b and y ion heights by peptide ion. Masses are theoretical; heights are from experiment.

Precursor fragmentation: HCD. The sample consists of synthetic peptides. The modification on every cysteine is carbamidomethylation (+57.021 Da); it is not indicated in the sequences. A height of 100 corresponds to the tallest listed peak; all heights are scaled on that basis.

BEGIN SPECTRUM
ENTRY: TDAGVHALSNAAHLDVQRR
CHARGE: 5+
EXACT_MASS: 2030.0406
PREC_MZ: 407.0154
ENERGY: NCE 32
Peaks
462.262 | 100.0 = y7++
633.837 | 78.0 = y11++
279.677 | 76.0 = y4++
497.781 | 71.0 = y8++
393.733 | 59.0 = y6++
175.119 | 53.0 = y1
308.510 | 48.0 = y7+++
725.897 | 44.0 = y13++
533.299 | 41.0 = y9++
690.379 | 39.0 = y12++
590.321 | 35.0 = y10++
217.082 | 34.0 = b2
529.954 | 28.0 = y14+++
558.347 | 27.0 = y4
337.191 | 19.0 = y5++
673.374 | 12.0 = y5
332.190 | 8.0 = y8+++
355.869 | 8.0 = y9+++
786.458 | 8.0 = y6
383.198 | 3.0 = b8++
END SPECTRUM

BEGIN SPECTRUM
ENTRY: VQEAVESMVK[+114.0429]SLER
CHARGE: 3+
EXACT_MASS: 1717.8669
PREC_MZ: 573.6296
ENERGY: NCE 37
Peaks
504.278 | 100.0 = y4
746.416 | 99.0 = y5
1063.556 | 65.0 = y8
845.484 | 61.0 = y6
1192.599 | 50.0 = y9
175.119 | 47.0 = y1
228.134 | 36.0 = b2
976.524 | 30.0 = y7
417.246 | 20.0 = y3
304.162 | 16.0 = y2
357.177 | 13.0 = b3
428.214 | 13.0 = b4
373.711 | 10.0 = y5++
423.246 | 10.0 = y6++
1291.667 | 10.0 = y10
532.282 | 6.0 = y8++
488.766 | 5.0 = y7++
1362.705 | 5.0 = y11
END SPECTRUM

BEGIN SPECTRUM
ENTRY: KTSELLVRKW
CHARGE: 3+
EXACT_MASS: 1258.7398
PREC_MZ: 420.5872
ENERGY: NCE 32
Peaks
588.362 | 100.0 = y4
701.446 | 85.0 = y5
159.095 | 42.0 = b3++
814.530 | 41.0 = y6
489.293 | 32.0 = y3
566.330 | 22.0 = y9++
943.572 | 19.0 = y7
515.806 | 18.0 = y8++
559.309 | 14.0 = b5
407.769 | 13.0 = y6++
446.225 | 13.0 = b4
333.192 | 10.0 = y2
205.097 | 9.0 = y1
927.562 | 7.0 = b8
351.227 | 6.0 = y5++
1030.604 | 6.0 = y8
230.150 | 3.0 = b2
294.684 | 3.0 = y4++
464.285 | 3.0 = b8++
528.332 | 3.0 = b9++
317.182 | 2.0 = b3
245.150 | 1.0 = y3++
END SPECTRUM

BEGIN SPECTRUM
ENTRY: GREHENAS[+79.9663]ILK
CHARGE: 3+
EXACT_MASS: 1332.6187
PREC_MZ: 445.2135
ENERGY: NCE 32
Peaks
480.231 | 100.0 = b4
147.113 | 89.0 = y1
362.162 | 61.0 = b6++
260.197 | 33.0 = y2
240.619 | 32.0 = b4++
305.141 | 32.0 = b5++
397.681 | 29.0 = b7++
609.274 | 17.0 = b5
343.172 | 11.0 = b3
723.317 | 10.0 = b6
373.281 | 8.0 = y3
214.130 | 6.0 = b2
794.354 | 5.0 = b7
END SPECTRUM

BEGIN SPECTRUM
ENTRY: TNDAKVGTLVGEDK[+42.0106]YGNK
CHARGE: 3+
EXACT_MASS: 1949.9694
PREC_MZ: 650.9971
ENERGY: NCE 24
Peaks
952.437 | 100.0 = y8
651.346 | 75.0 = y5
900.479 | 46.0 = b9
868.447 | 40.0 = y16++
766.373 | 24.0 = y6
526.256 | 21.0 = y9++
1051.505 | 18.0 = y9
450.743 | 17.0 = b9++
476.722 | 16.0 = y8++
895.416 | 13.0 = y7
216.098 | 12.0 = b2
810.933 | 12.0 = y15++
481.241 | 11.0 = y4
787.394 | 11.0 = b8
318.177 | 10.0 = y3
500.277 | 10.0 = b10++
999.547 | 10.0 = b10
925.468 | 8.0 = y17++
331.125 | 6.0 = b3
775.415 | 5.0 = y14++
147.113 | 4.0 = y1
448.211 | 4.0 = y7++
528.788 | 4.0 = b11++
629.325 | 4.0 = b6
261.156 | 3.0 = y2
402.162 | 3.0 = b4
1056.568 | 3.0 = b11
530.257 | 2.0 = b5
817.407 | 2.0 = b15++
394.201 | 1.0 = b8++
582.798 | 1.0 = y10++
593.309 | 1.0 = b12++
633.322 | 1.0 = y11++
686.347 | 1.0 = b7
735.875 | 1.0 = b14++
END SPECTRUM

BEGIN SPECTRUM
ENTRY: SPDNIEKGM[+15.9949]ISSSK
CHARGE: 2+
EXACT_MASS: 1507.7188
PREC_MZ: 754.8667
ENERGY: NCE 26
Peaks
662.824 | 100.0 = y12++
982.487 | 88.0 = y9
605.311 | 84.0 = y11++
725.350 | 72.0 = y7
711.351 | 68.0 = y13++
527.246 | 64.0 = b5
853.445 | 64.0 = y8
408.209 | 60.0 = y4
414.162 | 60.0 = b4
656.289 | 48.0 = b6
234.145 | 44.0 = y2
321.177 | 40.0 = y3
784.384 | 28.0 = b7
1101.525 | 24.0 = b10
147.113 | 20.0 = y1
185.092 | 20.0 = b2
300.119 | 20.0 = b3
521.293 | 20.0 = y5
1095.571 | 20.0 = y10
988.440 | 12.0 = b9
1188.557 | 12.0 = b11
1209.614 | 12.0 = y11
1324.641 | 12.0 = y12
668.328 | 8.0 = y6
841.405 | 8.0 = b8
1275.589 | 8.0 = b12
1362.621 | 8.0 = b13
548.289 | 4.0 = y10++
681.814 | 4.0 = b13++
END SPECTRUM

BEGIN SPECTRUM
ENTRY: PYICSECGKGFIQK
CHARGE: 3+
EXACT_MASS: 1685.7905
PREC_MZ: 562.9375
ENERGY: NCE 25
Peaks
713.844 | 100.0 = y12++
657.302 | 50.0 = y11++
795.376 | 50.0 = y13++
261.123 | 32.2 = b2
147.113 | 10.7 = y1
577.287 | 10.7 = y10++
374.207 | 7.1 = b3
469.250 | 7.1 = y8++
592.345 | 7.1 = y5
534.238 | 3.6 = b4
650.278 | 3.6 = b11++
END SPECTRUM

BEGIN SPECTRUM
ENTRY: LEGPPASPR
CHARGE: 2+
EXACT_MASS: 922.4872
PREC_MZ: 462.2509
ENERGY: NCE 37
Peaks
527.294 | 100.0 = y5
681.368 | 94.0 = y7
312.677 | 23.0 = y6++
810.410 | 22.0 = y8
243.134 | 17.0 = b2
624.346 | 17.0 = y6
264.150 | 14.0 = y5++
430.241 | 13.0 = y4
272.172 | 8.0 = y2
359.204 | 7.0 = y3
175.119 | 4.0 = y1
300.155 | 4.0 = b3
341.188 | 1.0 = y7++
END SPECTRUM

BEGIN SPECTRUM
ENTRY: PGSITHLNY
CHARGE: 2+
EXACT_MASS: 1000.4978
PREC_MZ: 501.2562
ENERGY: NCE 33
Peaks
182.081 | 100.0 = y1
593.304 | 100.0 = b6
904.452 | 85.0 = y8
297.156 | 81.0 = b6++
155.081 | 76.0 = b2
410.719 | 64.0 = b8++
296.124 | 45.0 = y2
242.114 | 44.0 = b3
546.267 | 42.0 = y4
647.315 | 38.0 = y5
706.388 | 32.0 = b7
353.698 | 27.0 = b7++
847.431 | 19.0 = y7
355.198 | 16.0 = b4
456.245 | 16.0 = b5
760.399 | 12.0 = y6
820.431 | 11.0 = b8
409.208 | 10.0 = y3
END SPECTRUM

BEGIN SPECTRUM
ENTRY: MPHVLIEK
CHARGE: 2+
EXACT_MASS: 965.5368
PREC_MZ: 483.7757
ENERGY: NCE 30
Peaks
369.729 | 100.0 = y6++
418.255 | 51.0 = y7++
738.451 | 22.0 = y6
147.113 | 19.0 = y1
601.392 | 19.0 = y5
835.504 | 19.0 = y7
502.324 | 14.0 = y4
276.155 | 8.0 = y2
578.312 | 6.0 = b5
366.159 | 5.0 = b3
389.239 | 5.0 = y3
691.396 | 4.0 = b6
229.101 | 3.0 = b2
465.228 | 3.0 = b4
820.439 | 3.0 = b7
END SPECTRUM